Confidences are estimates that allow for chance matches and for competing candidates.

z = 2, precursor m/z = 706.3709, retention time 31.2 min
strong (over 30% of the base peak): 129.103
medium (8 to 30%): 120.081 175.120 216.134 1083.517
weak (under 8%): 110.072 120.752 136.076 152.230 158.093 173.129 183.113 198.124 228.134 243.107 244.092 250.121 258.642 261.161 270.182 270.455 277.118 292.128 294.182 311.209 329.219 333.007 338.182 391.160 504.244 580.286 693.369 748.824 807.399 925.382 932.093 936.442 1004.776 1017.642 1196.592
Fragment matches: 175.120 = y1 +R, 338.182 = y2 +Y, 580.286 = y4 +QN, 693.369 = y5 +L, 807.399 = y6 +N, 936.442 = y7 +E, 1083.517 = y8 +F, 1196.592 = y9 +I, 216.134 = b2 +SK, 329.219 = b3 +I, 158.093 = y1-17, 198.124 = b2-18, 311.209 = b3-18, 391.160 = int. FEN, 504.244 = int. IFEN, 120.081 = immonium F, 136.076 = immonium Y
Putative peptide: SKIFENLQNYR
Match probability: 99%
Modifications: none; Molecular formula: C63H98N18O19; Mass error: +1.2 ppm; Intensity explained: 41%; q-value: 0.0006

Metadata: The protease used was trypsin. Fragment ions were generated by HCD.